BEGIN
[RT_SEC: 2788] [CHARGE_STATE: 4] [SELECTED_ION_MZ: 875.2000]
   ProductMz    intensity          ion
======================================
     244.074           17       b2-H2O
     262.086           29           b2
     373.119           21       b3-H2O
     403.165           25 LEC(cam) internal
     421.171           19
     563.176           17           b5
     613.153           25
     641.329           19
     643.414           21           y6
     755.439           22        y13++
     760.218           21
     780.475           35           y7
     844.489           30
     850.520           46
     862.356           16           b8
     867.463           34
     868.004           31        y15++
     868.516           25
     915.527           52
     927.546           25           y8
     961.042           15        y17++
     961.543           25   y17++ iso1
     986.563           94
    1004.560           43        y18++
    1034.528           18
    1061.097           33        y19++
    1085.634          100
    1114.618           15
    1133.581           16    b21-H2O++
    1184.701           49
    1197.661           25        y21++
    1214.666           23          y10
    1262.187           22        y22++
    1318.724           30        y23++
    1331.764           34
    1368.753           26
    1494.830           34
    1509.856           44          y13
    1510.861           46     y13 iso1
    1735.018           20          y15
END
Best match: C(cam)TEGDSIVLEC(cam)LLSGEPKPVVTWFHNGVLLK
Probability correct: 90%
Other possibilities: none
Formula: C157H249N39O47S2
Monoisotopic mass: 3496.7734 Da
Matched intensity: 48%
Backbone bonds with an ion: 14 of 30
Precursor neutral mass: 3496.771 Da
Order not fixed by the main ion series: C1-T2, E3-D5, S6-V8, C11-L12, G15-E16, P17-K18, P19-V21, T22-W23, N26-K31

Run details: In terms of species, the sample is from Sus scrofa domesticus. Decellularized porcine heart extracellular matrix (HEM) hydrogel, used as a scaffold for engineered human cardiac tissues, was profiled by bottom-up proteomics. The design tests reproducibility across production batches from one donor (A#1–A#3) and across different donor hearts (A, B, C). Porcine hearts decellularized and processed to ECM hydrogel; bottom-up proteomics digestion; LC-MS/MS on Q Exactive HF. The sample: material: decellularized heart extracellular matrix hydrogel. The digest was prepared with trypsin. Note that the data were acquired on Q Exactive HF with HCD fragmentation.